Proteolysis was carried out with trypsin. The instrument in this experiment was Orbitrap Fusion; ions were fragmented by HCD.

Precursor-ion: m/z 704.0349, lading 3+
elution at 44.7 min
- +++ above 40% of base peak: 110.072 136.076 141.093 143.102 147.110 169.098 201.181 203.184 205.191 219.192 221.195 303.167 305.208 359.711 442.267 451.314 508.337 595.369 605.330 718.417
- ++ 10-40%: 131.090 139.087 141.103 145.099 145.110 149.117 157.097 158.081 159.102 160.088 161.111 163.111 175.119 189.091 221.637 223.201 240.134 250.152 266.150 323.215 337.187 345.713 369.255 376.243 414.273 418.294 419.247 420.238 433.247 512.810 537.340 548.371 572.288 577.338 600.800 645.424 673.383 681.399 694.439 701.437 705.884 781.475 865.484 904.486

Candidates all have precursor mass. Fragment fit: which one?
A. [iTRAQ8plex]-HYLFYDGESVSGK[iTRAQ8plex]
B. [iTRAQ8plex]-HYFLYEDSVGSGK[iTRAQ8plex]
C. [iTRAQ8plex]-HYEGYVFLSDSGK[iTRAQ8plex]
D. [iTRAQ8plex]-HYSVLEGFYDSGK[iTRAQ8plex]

It's A: [iTRAQ8plex]-HYLFYDGESVSGK[iTRAQ8plex].

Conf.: confident
Explained peaks: y_1 +K[iTRAQ8plex] = 451.314, y_2 +G = 508.337, y_3 +S = 595.369, y_4 +V = 694.439, y_5 +S = 781.475, b_1 +[iTRAQ8plex]-H = 442.267, b_1^2 = 221.637, b_2 +Y = 605.330, b_2^2 = 303.167, b_3 +L = 718.417, b_3^2 = 359.711, b_4 +F = 865.484, b_4^2 = 433.247, b_6^2 +YD = 572.288, b_7^2 +G = 600.800, a_1 = 414.273, a_2 = 577.338, imm H = 110.072, imm Y = 136.076